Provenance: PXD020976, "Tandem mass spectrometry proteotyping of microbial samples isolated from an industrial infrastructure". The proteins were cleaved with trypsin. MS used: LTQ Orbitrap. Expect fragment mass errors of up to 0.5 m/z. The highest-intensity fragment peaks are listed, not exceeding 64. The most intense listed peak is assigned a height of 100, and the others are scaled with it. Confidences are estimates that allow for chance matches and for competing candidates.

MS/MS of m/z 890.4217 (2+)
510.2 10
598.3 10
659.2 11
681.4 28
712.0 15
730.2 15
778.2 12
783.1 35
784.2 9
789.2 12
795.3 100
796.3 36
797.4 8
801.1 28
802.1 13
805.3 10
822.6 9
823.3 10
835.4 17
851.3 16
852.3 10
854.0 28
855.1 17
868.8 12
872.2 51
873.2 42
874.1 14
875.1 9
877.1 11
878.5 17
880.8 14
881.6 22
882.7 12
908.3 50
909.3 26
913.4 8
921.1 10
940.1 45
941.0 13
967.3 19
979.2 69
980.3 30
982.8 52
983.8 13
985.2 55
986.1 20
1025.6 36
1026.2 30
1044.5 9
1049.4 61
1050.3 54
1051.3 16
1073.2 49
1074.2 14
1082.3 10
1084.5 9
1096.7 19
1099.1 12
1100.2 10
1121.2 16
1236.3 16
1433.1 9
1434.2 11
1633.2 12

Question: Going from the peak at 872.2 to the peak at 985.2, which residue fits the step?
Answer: With a residue mass of 113.1, leucine or isoleucine (L/I) matches the gap of 113.0.

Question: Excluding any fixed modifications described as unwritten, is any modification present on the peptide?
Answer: No, there is none to report.

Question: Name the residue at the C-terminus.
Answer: K, lysine.

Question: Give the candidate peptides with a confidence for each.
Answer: SLDDLDAAAINGNYAEK, almost certain, 99%

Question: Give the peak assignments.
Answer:
y(4) 510.2
y(6) 681.4
y(7) 795.3
y(8) 908.3
y(9) 979.2
y(10) 1050.3
y(11) 1121.2
y(12) 1236.3
b(6) 659.2
b(7) 730.2
b(8) 801.1
b(9) 872.2
b(10) 985.2
y(7)-17 778.2
b(7)-18 712.0
b(10)-18 967.3
b(11)-17 1082.3
y(7) iso1 796.3
b(8) iso1 802.1
y(8) iso1 909.3
y(9) iso1 980.3
b(10) iso1 986.1
y(10) iso1 1051.3

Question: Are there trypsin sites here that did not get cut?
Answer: Count: 0.

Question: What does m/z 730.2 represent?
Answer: m/z 730.2 is due to b(7), that is, the first 7 residues (SLDDLDA), charge 1+.